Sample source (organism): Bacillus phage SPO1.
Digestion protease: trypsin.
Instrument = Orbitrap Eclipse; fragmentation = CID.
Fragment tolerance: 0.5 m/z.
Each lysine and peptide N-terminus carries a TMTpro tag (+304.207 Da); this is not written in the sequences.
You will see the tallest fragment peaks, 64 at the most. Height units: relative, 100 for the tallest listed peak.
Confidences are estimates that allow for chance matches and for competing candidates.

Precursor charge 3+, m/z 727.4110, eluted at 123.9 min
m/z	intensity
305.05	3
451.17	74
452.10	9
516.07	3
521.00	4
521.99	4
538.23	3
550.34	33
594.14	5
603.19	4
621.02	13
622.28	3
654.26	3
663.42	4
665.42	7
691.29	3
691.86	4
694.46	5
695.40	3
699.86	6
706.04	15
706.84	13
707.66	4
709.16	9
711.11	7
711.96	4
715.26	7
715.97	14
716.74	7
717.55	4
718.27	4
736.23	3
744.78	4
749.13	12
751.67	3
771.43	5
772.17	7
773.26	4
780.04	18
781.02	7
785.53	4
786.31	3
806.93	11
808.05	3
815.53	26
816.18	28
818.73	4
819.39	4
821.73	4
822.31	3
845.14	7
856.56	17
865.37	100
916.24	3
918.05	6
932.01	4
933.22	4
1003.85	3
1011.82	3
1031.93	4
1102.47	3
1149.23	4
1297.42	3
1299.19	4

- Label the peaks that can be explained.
  451.17 → y1
550.34 → y2
621.02 → y3
749.13 → y5
1149.23 → y9
845.14 → b5
1102.47 → b8
744.78 → b12²⁺
780.04 → b13²⁺
816.18 → b14²⁺
865.37 → b15²⁺
806.93 → b14-H2O²⁺
715.97 → b11²⁺ or y12-H2O²⁺
856.56 → b15-H2O²⁺ or b15-NH3²⁺
452.10 → y1 13C

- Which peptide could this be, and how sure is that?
  ANEILDAANNTGAAVK (confidence 99%)

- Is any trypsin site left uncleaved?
  No site was missed.

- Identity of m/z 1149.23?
  The peak at m/z 1149.23 is assigned to y9, which represents the last 9 residues (ANNTGAAVK), charge 1+.

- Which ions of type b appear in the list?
  b5, b8, b12, b13, b14 and b15.